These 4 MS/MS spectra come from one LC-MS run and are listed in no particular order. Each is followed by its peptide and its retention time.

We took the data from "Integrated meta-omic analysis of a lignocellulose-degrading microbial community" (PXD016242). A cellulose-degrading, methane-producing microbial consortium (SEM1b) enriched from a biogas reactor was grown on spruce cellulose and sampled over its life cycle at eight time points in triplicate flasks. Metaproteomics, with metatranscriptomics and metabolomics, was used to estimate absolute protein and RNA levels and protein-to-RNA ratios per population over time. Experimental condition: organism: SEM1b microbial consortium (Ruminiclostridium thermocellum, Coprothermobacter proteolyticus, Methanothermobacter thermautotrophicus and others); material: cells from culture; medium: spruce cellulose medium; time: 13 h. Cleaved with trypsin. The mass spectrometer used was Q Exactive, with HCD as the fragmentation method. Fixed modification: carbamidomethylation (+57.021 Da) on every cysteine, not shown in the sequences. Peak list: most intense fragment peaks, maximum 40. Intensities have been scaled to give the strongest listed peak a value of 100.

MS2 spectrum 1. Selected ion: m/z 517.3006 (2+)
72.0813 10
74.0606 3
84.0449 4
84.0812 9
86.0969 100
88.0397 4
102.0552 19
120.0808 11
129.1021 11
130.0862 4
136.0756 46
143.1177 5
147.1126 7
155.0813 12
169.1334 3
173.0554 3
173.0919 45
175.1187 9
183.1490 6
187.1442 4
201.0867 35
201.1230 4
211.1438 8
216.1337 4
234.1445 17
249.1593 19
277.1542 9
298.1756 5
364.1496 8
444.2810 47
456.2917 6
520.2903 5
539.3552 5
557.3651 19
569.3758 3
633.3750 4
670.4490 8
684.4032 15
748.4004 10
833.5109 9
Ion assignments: 86.10 Imm-L/I; 444.28 y4; 136.08 Imm-Y; 173.09 a2; 201.09 b2; 557.37 y5; 249.16 int YI-CO; 234.14 y2; 129.10 y1-H2O; 833.51 y7; 84.08 Imm-K-NH3; 277.15 int YI; 670.45 y6; 364.15 b3; 211.14 int LP; 147.11 y1; 183.15 int LP-CO; 298.18 int PLS; 539.36 y5-H2O; 201.12 int LS; 216.13 y2-H2O; 130.09 y1-NH3
Top hit: AQ[+0.9840]YILPLSK
Certainty: 0.99
Recorded at 25.9 min

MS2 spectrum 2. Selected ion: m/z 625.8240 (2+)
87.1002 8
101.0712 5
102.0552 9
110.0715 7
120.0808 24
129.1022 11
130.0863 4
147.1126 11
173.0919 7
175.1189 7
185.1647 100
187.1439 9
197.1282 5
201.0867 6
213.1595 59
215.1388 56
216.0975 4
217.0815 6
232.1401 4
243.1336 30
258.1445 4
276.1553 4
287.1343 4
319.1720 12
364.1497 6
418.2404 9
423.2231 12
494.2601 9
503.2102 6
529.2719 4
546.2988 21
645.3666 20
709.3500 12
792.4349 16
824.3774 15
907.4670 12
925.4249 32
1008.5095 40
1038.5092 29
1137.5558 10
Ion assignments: 215.14 a2; 1008.51 y9; 243.13 b2; 120.08 Imm-F; 546.30 y5; 645.37 y6; 792.43 y7; 907.47 y8; 319.17 y3; 1137.56 y10; 418.24 y4; 102.06 Imm-E; 175.12 y1; 364.15 int TDF; 217.08 int TD; 101.07 Imm-Q; 232.14 y2; 529.27 y5-NH3
Top hit: IETDFVQVSGR
Certainty: 0.99
Recorded at 20.8 min

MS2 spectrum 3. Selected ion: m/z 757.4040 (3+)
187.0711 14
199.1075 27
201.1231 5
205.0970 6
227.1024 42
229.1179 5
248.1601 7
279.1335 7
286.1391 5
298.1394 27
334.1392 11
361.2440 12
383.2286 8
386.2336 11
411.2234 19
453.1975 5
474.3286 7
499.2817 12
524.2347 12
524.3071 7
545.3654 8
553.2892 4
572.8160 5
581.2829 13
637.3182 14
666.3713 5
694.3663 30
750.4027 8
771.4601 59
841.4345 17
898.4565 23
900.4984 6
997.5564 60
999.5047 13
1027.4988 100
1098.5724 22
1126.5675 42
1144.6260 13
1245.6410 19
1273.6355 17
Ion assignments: 1027.50 b8; 997.56 y9; 771.46 y7; 227.10 int PE; 1126.57 b9; 694.37 b5; 298.14 int PQ[+0.9840]A; 199.11 int PE-CO; 898.46 b7; 1098.57 a9; 1245.64 a10; 411.22 int PQ[+0.9840]AI; 1273.64 b10; 841.43 b6; 187.07 int GE; 637.32 b10^2; 999.50 a8; 1144.63 y10; 581.28 b4; 361.24 y3; 499.28 y9^2; 524.23 int PEPQ[+0.9840]A; 386.23 y7^2; 334.14 int FGE; 545.37 y5; 524.31 int PQ[+0.9840]AIL; 248.16 y2; 474.33 y4; 900.50 y8; 205.10 int FG; 453.20 int PEPQ[+0.9840]; 572.82 y10^2; 666.37 a5; 201.12 int EV-CO; 286.14 int GEV; 229.12 int EV; 553.29 a4
Top hit: RFNYLFGEVFPEPQ[+0.9840]AILTK
Certainty: 0.98
Recorded at 49.0 min

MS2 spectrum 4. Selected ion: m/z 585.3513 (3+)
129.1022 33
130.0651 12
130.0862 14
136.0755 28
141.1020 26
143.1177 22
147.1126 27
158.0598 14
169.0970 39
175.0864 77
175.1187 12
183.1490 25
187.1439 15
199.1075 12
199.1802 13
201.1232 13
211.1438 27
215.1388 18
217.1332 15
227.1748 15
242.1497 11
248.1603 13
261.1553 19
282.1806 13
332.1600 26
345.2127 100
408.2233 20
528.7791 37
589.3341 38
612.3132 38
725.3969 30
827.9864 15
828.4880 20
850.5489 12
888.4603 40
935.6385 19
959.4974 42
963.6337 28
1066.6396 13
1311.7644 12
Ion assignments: 345.21 y3; 589.33 y5; 129.10 a2; 963.63 b9; 147.11 y1; 828.49 y14^2 13C; 935.64 a9; 827.99 y14^2; 130.09 y1-NH3; 248.16 y2; 850.55 b8
Top hit: VGLIRPITLW[+15.9949]PFPTK
Certainty: 0.90
Recorded at 41.5 min